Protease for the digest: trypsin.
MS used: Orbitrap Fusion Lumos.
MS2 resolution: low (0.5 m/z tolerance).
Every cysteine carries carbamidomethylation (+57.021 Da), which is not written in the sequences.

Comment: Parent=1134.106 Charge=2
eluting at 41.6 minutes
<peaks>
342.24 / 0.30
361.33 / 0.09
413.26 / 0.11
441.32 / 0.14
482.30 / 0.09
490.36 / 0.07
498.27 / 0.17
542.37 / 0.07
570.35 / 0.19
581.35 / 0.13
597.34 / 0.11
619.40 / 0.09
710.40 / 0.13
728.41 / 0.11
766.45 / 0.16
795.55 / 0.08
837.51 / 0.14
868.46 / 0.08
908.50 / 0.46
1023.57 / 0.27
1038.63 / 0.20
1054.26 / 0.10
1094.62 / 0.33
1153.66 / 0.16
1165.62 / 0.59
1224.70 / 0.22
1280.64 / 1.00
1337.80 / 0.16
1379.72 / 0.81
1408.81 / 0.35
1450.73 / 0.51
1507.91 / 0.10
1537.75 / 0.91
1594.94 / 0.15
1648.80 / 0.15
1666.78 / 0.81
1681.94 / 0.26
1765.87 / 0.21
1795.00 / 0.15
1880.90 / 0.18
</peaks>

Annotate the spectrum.
b5-H2O at 342.24, y4 at 498.27, y5 at 597.34, y7 at 795.55, y9 at 1038.63, y10 at 1153.66, y11 at 1224.70, y12 at 1337.80, y13 at 1408.81, y14 at 1507.91, y15 at 1594.94, y16 at 1681.94, y17 at 1795.00

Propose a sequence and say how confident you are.
ASGSGILSSVALADGWVVVPEPR - secure